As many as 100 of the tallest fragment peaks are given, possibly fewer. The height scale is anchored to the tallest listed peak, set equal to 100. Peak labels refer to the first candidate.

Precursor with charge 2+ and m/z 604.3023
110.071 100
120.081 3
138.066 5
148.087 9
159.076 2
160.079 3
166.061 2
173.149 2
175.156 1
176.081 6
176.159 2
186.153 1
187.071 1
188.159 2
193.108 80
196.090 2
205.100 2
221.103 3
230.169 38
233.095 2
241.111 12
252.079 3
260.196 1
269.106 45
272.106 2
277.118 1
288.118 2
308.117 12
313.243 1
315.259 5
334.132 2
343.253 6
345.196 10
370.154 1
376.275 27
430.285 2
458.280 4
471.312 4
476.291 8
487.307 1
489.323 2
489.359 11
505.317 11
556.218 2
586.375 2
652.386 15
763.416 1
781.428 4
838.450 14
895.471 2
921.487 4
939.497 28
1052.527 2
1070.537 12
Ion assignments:
| m/z | ion |
|---|---|
| 110.071 | Imm-H |
| 269.106 | b2 |
| 230.169 | whole tag |
| 939.497 | y6 |
| 376.275 | y1 |
| 652.386 | y3 |
| 838.450 | y5 |
| 241.111 | a2 |
| 1070.537 | y7 |
| 505.317 | y2 |
| 781.428 | y4 |
| 921.487 | y6-H2O |
| 120.081 | Imm-F |
| 288.118 | int TGE |
| 233.095 | int MT |
| 159.076 | int TG |
| 1052.527 | y7-H2O |
| 205.100 | int MT-CO |
| 556.218 | b5 |
| 187.071 | int GE |
| 370.154 | b3 |
| 487.307 | y2-H2O |
| 763.416 | y4-H2O |
| 277.118 | int EF |
Best hit: HMTGEFEK[TMT6plex], confident
Formula: C50[13C]4H83N12[15N]O16S; Precursor error: -0.5 ppm; Cleavages seen: 7 of 7; From protein: GTP-binding nuclear protein Ran (Ran, Q9VZ23); Organism: Drosophila melanogaster; Residues the ladder does not order: none

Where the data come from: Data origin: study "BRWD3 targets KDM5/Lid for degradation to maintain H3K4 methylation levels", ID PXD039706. The specimen is from Drosophila melanogaster. Experimental condition: material: embryos; time: 18-24 h after egg laying; extract: anti-HA immunoprecipitation; mixed conditions: BRWD3-HA IP and Oregon-R control IP, 3 replicates each. Digestion of the proteins employed trypsin. Spectra were recorded on Orbitrap Fusion using HCD fragmentation.